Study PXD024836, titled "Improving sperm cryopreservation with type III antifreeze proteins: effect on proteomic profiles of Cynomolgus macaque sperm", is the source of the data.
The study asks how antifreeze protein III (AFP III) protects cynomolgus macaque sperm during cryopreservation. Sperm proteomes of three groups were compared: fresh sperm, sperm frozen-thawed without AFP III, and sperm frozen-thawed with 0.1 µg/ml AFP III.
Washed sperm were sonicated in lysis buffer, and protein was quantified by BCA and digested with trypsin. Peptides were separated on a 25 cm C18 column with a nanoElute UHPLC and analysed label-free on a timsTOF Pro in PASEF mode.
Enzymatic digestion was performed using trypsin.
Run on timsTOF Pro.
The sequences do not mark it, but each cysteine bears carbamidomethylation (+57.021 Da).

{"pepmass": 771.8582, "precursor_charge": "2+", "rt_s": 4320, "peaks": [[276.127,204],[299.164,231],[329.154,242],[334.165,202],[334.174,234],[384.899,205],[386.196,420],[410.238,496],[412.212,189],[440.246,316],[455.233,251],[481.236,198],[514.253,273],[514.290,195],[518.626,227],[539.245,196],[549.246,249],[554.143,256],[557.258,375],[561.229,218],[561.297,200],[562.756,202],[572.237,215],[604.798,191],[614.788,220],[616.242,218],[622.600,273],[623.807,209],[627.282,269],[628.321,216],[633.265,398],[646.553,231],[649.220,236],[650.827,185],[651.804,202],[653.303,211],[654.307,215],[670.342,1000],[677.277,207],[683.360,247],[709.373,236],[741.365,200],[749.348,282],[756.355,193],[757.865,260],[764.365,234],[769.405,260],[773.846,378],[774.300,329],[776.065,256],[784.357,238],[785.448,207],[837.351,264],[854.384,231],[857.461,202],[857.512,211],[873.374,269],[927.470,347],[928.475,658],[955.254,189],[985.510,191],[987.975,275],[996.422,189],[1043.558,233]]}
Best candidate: LSNAQGVVSAFSTMM
Conf.: likely
Neutral mass: 1541.702 Da
Peak annotations: b(4) at 386.196, b(5) at 514.253, y(5) at 616.242, b(7)-NH3 at 653.303, b(7) at 670.342, b(8) at 769.405, y(7) at 774.300, y(8) at 873.374, b(10) at 927.470